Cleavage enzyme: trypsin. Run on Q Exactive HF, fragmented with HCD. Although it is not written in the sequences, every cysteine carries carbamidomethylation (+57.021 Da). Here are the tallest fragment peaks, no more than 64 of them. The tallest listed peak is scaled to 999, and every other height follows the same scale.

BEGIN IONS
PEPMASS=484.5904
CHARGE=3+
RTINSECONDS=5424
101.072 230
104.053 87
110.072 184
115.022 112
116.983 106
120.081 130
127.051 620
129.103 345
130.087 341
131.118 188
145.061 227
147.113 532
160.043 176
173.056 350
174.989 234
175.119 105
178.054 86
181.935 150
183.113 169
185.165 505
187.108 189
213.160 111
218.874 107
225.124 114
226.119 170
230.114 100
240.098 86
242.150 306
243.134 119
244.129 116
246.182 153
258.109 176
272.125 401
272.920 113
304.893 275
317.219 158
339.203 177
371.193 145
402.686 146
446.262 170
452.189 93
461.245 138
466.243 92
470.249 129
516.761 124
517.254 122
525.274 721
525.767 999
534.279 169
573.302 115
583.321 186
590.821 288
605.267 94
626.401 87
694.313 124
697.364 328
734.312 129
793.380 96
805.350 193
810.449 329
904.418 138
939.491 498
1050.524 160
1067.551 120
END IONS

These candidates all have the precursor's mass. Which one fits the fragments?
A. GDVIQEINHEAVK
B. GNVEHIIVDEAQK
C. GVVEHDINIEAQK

A, sequence GDVIQEINHEAVK. Looking at matched b and y ions, we get 14 for A, 1 for B and 3 for C.

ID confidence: 0.99
Matched peaks: 147.113 = y1; 246.182 = y2; 317.219 = y3; 446.262 = y4; 583.321 = y5; 697.364 = y6; 810.449 = y7; 939.491 = y8; 470.249 = y8++; 1067.551 = y9; 534.279 = y9++; 590.821 = y10++; 173.056 = b2; 272.125 = b3; 129.103 = y1-H2O; 130.087 = y1-NH3; 461.245 = y8-H2O++; 1050.524 = y9-NH3; 525.274 = y9-H2O++; 525.767 = y9-NH3++; 145.061 = a2; 244.129 = a3; 185.165 = internal-VI-CO; 213.160 = internal-VI; 225.124 = internal-EI-H2O; 230.114 = internal-QE-CO; 240.098 = internal-QE-H2O; 242.150 = internal-IQ; 243.134 = internal-EI; 258.109 = internal-QE; 371.193 = internal-IQE; 452.189 = internal-NHEA; 101.072 = Q immonium; 110.072 = H immonium